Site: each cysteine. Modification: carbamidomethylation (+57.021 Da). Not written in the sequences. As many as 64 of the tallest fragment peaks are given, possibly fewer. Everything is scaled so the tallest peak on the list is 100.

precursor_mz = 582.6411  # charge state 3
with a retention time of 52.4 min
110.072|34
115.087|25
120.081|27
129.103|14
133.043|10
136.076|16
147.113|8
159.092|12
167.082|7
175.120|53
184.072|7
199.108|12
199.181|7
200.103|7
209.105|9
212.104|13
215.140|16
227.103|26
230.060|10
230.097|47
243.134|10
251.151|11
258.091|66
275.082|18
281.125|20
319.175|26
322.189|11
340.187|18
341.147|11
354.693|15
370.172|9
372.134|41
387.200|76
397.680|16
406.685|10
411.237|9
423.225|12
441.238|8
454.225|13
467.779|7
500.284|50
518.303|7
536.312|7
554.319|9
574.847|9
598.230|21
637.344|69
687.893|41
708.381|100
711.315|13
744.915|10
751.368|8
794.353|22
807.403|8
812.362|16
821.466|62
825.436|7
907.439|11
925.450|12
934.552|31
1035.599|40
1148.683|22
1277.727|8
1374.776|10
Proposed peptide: PCNPELTLIAHLPDR
Confidence: 99%
Modifications: only the fixed ones | Precursor mass error: +4.8 ppm | Matched intensity: 82% | Bond coverage: 12 of 14 | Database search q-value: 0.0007 | Protein match: Phosphoenolpyruvate carboxykinase, cytosolic [GTP] (PCK1, P35558) | Observed mass: 1744.901 Da | Specificity: one end was not made by the enzyme
Peak labels:
  110.072 imm(H)
  133.043 imm(C(cam))
  175.120 y1
  199.108 PE-28 internal
  209.105 AH internal
  212.104 NP internal
  215.140 LT internal
  227.103 PE internal
  230.097 a2
  243.134 EL internal
  251.151 HL internal
  258.091 b2
  275.082 CN internal
  319.175 y5^2
  322.189 IAH internal
  340.187 PEL internal
  341.147 NPE internal
  354.693 y6^2
  370.172 y3-17
  372.134 b3
  387.200 y3
  411.237 y7^2
  441.238 PELT internal
  467.779 y8^2
  500.284 y4
  518.303 y9^2
  554.319 PELTL internal
  574.847 y10^2
  598.230 b5
  637.344 y5
  687.893 y12^2
  708.381 y6
  711.315 b6
  744.915 y13^2
  794.353 b7-18
  812.362 b7
  821.466 y7
  907.439 b8-18
  925.450 b8
  934.552 y8
  1035.599 y9
  1148.683 y10
  1277.727 y11
  1374.776 y12

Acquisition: Sample from Homo sapiens. Digested with trypsin. Spectra from Q Exactive, fragmentation method HCD.